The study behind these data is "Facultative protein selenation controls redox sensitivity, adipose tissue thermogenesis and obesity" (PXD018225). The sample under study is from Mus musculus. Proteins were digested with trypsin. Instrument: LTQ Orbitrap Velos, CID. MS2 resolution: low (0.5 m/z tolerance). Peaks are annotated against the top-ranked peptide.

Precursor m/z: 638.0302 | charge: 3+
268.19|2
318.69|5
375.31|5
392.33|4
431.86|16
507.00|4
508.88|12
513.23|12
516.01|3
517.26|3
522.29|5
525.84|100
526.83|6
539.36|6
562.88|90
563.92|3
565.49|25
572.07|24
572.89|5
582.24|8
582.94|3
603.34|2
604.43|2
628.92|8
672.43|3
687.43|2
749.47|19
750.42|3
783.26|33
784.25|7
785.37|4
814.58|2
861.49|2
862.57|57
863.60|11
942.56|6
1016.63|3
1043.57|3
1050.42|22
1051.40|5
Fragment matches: 431.86 = b6(2+); 508.88 = b8(2+); 525.84 = y10(2+); 539.36 = b3; 565.49 = b9(2+); 582.24 = y11(2+); 687.43 = y13(2+); 749.47 = b5; 750.42 = b5+i; 783.26 = y7; 784.25 = y7+i; 862.57 = b6; 863.60 = b6+i; 1016.63 = b8; 1050.42 = y10; 1051.40 = y10+i
Candidates:
- (+229.16)-IPVPILPGLPMNNHGN (confidence 90%)
PTMs: a TMT 6/10/11-plex tag on the N-terminus; Elemental formula: C84[13C]4H143N22[15N]O22S; Cleavages seen: 5 of 15; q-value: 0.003; Protein's organism: Mus musculus; Cleavage: one end was not made by the enzyme